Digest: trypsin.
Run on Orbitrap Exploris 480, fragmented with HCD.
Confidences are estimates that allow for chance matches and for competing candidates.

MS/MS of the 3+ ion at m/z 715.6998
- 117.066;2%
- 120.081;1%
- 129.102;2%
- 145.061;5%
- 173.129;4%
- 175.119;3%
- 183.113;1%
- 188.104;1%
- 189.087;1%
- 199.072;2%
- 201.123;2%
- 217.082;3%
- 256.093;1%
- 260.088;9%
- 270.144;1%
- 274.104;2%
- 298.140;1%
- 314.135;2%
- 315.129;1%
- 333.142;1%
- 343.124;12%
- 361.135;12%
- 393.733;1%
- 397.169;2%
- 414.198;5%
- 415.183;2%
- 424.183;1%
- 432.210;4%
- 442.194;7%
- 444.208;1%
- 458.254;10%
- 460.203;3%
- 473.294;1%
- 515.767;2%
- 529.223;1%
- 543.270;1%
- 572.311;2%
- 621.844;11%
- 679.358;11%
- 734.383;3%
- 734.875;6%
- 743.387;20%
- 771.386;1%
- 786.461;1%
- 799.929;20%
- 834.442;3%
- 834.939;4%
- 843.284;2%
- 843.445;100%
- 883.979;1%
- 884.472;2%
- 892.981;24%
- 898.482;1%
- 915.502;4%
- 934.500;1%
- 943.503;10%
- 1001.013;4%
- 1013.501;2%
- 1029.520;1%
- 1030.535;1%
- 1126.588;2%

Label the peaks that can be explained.
175.119 -> y1, 473.294 -> y4, 786.461 -> y7, 393.733 -> y7++, 915.502 -> y8, 458.254 -> y8++, 1030.535 -> y9, 515.767 -> y9++, 572.311 -> y10++, 621.844 -> y11++, 679.358 -> y12++, 743.387 -> y13++, 799.929 -> y14++, 843.445 -> y15++, 892.981 -> y16++, 943.503 -> y17++, 1001.013 -> y18++, 1029.520 -> y19++, 145.061 -> b2, 260.088 -> b3, 361.135 -> b4, 460.203 -> b5, 898.482 -> y8-NH3, 1013.501 -> y9-NH3, 1126.588 -> y10-NH3, 734.383 -> y13-H2O++, 734.875 -> y13-NH3++, 834.442 -> y15-H2O++, 834.939 -> y15-NH3++, 883.979 -> y16-H2O++, 884.472 -> y16-NH3++, 934.500 -> y17-H2O++, 343.124 -> b4-H2O, 442.194 -> b5-H2O, 529.223 -> b6-H2O, 117.066 -> a2, 333.142 -> a4, 432.210 -> a5, 173.129 -> internal TV-CO, 183.113 -> internal TV-H2O, 189.087 -> internal DT-CO, 199.072 -> internal DT-H2O, 201.123 -> internal TV, 217.082 -> internal DT, 256.093 -> internal GDT-H2O, 274.104 -> internal GDT, 444.208 -> internal SLQD

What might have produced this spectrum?
SGDTVSLQDVLDEAIERAAR
Conf.: 0.99

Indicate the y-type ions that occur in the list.
y1, y4, y7, y8, y9, y10, y11, y12, y13, y14, y15, y16, y17, y18 and y19.